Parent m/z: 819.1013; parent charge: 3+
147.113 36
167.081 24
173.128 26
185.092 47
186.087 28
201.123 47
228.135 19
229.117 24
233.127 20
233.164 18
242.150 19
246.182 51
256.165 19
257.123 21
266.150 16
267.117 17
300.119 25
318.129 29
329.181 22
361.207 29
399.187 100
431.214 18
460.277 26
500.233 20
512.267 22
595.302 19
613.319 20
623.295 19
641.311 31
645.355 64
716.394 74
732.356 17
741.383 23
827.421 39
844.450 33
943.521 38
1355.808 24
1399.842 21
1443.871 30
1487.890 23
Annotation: 147.11 (y1), 173.13 (internal LS-CO), 185.09 (b2-H2O), 186.09 (internal GQ), 201.12 (internal LS), 228.14 (internal VQ), 229.12 (internal DL), 242.15 (internal IQ), 246.18 (y2), 257.12 (internal QAG), 300.12 (b3-H2O), 318.13 (b3), 329.18 (internal SIQ), 361.21 (y3), 399.19 (internal PSVD), 431.21 (b4), 460.28 (y4), 500.23 (b5-H2O), 613.32 (b6-H2O), 641.31 (internal PSVDLE), 645.36 (y6), 716.39 (y7), 741.38 (b7-H2O), 827.42 (y8-NH3), 844.45 (y8), 943.52 (y9)
Leading candidate: TTDLSIQLPSVDLEVQAGQVDVK (prob. 90%)
PTMs: none
Formula: C106H179N27O39
Calculated monoisotopic mass: 2454.2853 Da
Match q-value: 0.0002
Observed mass: 2454.282 Da
Residues whose order the peaks leave open: T1-D3, S5-E14, G18-Q19

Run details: The sample is from Homo sapiens. Sample details: material: cells; extract: streptavidin pull-down of biotinylated proteins. Digestion: trypsin. Note that the instrument was Q Exactive HF. Peaks come from MaxQuant's processed lists, in which most multiply charged fragments are given as 1+.